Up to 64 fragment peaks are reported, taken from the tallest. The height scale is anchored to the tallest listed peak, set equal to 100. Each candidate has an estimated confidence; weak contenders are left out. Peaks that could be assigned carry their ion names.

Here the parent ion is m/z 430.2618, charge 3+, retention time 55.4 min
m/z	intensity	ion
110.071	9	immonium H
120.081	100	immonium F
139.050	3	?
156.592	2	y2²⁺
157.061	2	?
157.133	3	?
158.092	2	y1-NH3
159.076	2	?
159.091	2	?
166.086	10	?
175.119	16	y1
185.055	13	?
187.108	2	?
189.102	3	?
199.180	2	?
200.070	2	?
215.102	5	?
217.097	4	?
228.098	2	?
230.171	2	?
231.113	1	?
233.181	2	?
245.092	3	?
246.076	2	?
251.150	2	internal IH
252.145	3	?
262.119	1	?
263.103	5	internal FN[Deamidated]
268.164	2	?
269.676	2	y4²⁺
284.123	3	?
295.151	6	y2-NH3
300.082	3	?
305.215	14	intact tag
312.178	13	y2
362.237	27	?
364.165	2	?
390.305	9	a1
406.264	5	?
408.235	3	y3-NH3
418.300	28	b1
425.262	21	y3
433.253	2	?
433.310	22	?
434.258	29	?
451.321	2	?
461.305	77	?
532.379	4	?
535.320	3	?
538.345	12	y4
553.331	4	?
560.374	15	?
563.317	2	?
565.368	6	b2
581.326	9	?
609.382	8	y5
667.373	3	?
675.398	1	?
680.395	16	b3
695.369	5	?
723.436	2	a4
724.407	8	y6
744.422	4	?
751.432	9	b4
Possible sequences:
  [TMTpro]-LFN[Deamidated]AIIHR (prob. 99%)
PTMs: a TMTpro tag on the N-terminus and deamidation on N3 | Calculated mass: 1287.7624 Da | Mass error: +0.9 ppm | Explained intensity: 50% | Bond coverage: 7 of 7 | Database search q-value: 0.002 | Protein match: Plectin (PLEC, Q15149) | Protein's organism: Homo sapiens | Neutral mass: 1287.764 Da

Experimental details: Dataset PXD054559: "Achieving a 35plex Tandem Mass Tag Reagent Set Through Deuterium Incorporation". Sample organism: Homo sapiens. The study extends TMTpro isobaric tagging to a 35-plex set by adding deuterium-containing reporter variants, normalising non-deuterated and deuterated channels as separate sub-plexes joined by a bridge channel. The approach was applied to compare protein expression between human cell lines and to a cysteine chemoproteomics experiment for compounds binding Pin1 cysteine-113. Sample conditions: material: cells. The proteins were cleaved with trypsin. MS/MS fragmentation: HCD.